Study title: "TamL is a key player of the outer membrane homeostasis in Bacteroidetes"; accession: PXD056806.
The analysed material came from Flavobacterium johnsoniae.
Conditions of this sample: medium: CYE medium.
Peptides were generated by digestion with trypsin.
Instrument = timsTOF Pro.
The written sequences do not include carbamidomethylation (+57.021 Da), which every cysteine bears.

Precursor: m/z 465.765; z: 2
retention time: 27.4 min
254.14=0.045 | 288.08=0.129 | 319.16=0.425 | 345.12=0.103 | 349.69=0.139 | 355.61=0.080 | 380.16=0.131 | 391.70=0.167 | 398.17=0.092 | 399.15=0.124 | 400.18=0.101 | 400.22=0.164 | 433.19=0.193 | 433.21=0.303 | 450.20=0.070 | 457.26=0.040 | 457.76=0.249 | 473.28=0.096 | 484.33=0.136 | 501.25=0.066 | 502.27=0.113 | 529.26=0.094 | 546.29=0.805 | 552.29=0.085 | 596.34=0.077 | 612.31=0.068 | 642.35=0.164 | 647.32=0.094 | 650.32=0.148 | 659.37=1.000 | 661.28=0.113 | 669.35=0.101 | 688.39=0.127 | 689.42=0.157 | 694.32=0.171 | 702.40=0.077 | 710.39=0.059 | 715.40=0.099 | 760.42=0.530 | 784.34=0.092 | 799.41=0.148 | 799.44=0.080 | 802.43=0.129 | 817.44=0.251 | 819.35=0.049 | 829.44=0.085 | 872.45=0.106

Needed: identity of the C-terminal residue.
K, that is, lysine.

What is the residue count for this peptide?
A total of 9 residues.

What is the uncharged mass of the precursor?
That works out to 929.515 Da: (m/z − 1.00728) × 2.

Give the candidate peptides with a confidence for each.
* LGTIINDGK, firm

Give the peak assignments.
319.16 [y3] | 433.21 [y4] | 546.29 [y5] | 659.37 [y6] | 760.42 [y7] | 817.44 [y8] | 529.26 [y5-NH3] | 642.35 [y6-NH3] | 799.44 [y8-H2O] | 400.22 [y8-H2O++] | 457.26 [p-NH3++] | 400.18 [int. INDG]